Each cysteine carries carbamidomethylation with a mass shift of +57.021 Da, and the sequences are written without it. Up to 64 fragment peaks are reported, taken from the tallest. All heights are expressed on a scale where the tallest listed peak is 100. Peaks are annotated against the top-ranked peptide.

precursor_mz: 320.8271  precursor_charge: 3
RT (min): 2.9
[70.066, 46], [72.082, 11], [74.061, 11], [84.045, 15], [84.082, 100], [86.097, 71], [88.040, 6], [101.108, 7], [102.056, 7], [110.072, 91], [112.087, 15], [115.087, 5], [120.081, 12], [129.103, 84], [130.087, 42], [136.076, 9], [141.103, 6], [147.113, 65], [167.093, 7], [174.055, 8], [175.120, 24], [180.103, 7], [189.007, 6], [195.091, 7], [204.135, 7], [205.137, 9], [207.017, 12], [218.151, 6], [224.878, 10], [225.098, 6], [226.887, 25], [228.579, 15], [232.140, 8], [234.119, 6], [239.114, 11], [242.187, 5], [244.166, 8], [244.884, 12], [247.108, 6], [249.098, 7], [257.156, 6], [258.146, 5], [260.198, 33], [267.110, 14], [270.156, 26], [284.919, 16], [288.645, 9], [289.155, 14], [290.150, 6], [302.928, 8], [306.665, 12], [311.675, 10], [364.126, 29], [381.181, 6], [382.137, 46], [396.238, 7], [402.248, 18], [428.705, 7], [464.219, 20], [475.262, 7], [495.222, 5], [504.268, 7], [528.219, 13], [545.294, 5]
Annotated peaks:
147.113,y1+ +K
74.061,y1++
475.262,y4+ +DGR
306.665,y5++ +H
129.103,y1-H2O+
130.087,y1-NH3+
428.705,y7-NH3++
84.082,immonium K-NH3
88.040,immonium D
101.108,immonium K
110.072,immonium H
112.087,immonium R-NH3
120.081,immonium F
Suggested sequence: SNFHDGRK (toss-up, 50%)
Precursor neutral mass: 959.459 Da

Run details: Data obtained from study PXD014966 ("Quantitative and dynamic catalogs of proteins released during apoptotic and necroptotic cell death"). Taxon: Homo sapiens. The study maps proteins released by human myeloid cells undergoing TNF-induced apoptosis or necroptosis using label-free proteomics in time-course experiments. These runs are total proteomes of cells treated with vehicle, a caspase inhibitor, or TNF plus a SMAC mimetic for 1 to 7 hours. Experimental condition: time: 1 h; method: label-free. Proteins were digested with trypsin. Fragmented using HCD.